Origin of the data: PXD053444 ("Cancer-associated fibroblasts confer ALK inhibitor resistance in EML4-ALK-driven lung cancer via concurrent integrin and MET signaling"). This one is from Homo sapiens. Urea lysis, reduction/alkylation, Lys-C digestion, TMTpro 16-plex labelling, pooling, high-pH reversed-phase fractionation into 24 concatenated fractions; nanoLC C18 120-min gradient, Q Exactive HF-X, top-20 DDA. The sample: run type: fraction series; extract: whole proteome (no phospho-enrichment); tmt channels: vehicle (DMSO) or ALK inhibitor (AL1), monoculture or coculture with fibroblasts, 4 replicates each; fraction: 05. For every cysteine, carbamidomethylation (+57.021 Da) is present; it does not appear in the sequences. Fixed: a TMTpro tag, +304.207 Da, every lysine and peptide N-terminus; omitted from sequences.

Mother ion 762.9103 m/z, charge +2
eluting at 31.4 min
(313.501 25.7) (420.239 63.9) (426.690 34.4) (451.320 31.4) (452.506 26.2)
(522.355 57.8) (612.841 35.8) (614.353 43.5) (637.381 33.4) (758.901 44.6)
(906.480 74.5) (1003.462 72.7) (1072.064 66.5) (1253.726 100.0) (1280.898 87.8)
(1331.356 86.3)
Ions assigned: y1 +K 451.32 | y2 +A 522.36 | y3 +D 637.38 | y6 +GPD 906.48 | b1 +D 420.24 | b7 1003.46
Possible sequences:
1. DAQGPDDAK [99%]
PTMs: only the fixed ones
Chemical formula: C52[13C]14H107N13[15N]4O23
Error: -1.1 ppm
Explained intensity: 38%
Bond coverage: 5 of 8
Protein match: Sister chromatid cohesion protein PDS5 homolog B (PDS5B, Q9NTI5)
Position in protein: 1052-1060
Species: Homo sapiens
Neutral mass: 1523.806 Da